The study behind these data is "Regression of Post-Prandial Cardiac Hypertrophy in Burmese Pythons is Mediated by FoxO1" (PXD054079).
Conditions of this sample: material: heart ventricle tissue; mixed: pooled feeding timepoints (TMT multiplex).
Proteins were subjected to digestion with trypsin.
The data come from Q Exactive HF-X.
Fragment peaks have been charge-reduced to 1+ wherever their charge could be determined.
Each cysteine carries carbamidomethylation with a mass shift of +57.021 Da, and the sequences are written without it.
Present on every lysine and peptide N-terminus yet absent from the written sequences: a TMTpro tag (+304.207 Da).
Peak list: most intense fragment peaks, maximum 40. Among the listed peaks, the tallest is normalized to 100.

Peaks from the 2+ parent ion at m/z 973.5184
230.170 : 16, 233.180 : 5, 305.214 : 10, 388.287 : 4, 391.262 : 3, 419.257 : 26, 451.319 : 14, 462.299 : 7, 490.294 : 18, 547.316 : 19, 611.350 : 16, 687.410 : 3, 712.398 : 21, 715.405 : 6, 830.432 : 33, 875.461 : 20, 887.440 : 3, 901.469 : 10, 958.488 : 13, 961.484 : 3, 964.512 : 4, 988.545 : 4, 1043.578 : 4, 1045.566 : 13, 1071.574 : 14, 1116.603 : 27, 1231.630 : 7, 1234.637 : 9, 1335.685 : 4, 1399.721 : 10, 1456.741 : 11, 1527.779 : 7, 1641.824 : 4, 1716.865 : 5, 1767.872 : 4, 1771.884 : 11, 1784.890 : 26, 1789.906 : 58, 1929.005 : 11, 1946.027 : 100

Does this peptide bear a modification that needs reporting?
None.

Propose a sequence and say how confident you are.
1. NAGPADAGLYTCK: 0.99

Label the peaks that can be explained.
1946.027 -> p, 830.432 -> b6, 1116.603 -> y7, 419.257 -> b1, 712.398 -> y3, 875.461 -> y4, 547.316 -> b3, 490.294 -> b2, 611.350 -> y2, 451.319 -> y1, 1071.574 -> b9, 1045.566 -> y6, 958.488 -> b8, 1456.741 -> y11, 305.214 -> cleaved tag, 1399.721 -> y10, 901.469 -> b7, 1234.637 -> b10, 1231.630 -> y8, 1527.779 -> y12, 462.299 -> a2, 715.405 -> b5, 988.545 -> y5, 1043.578 -> a9, 964.512 -> p-18^2+, 1335.685 -> b11, 391.262 -> a1, 687.410 -> a5